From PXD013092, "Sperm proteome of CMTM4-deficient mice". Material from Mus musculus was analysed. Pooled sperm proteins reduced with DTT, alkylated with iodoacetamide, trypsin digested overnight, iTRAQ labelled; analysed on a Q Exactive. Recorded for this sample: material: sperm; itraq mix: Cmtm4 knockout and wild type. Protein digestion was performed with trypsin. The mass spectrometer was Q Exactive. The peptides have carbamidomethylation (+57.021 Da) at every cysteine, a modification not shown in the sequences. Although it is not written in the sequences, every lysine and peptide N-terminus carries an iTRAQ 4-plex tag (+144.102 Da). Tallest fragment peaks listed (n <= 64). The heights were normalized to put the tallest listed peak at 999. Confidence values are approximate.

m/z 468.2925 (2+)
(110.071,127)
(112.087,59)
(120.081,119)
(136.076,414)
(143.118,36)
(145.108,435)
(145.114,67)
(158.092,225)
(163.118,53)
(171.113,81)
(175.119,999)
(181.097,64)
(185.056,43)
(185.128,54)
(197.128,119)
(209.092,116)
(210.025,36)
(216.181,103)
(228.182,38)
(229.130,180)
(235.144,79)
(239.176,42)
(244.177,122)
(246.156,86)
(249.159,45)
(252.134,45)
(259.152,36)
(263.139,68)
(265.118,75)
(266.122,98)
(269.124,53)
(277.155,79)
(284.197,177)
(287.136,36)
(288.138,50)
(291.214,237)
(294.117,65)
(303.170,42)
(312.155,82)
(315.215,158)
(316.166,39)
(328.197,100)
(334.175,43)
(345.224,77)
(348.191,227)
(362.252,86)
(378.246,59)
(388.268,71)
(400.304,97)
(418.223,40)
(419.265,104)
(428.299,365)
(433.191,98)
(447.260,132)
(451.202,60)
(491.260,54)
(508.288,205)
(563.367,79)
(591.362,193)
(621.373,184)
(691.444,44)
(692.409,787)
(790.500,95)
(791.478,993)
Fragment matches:
y1 +R: 175.119
y2 +A: 246.156
y3 +V: 345.224
y4 +Y: 508.288
y5 +L: 621.373
y6 +A: 692.409
b1 +V: 244.177
b2 +A: 315.215
b3 +L: 428.299
b4 +Y: 591.362
y1-NH3: 158.092
y2-NH3: 229.130
y3-NH3: 328.197
y4-NH3: 491.260
a1: 216.181
a3: 400.304
a4: 563.367
int(VA-CO): 143.118
int(VA): 171.113
int(AL): 185.128
int(YV-CO): 235.144
int(LY-CO): 249.159
int(YV): 263.139
int(LY): 277.155
int(YVA): 334.175
int(ALY): 348.191
int(ALYV): 447.260
Imm-R-NH3: 112.087
Imm-Y: 136.076
cleaved tag: 145.108
ID: VALYVAR
Probability correct: 99%
Modifications: only the fixed ones
Formula: C41[13C]3H74N11[15N]O10
From protein: Acetoacetyl-CoA synthetase (Aacs, Q9D2R0)
Observed mass: 934.570 Da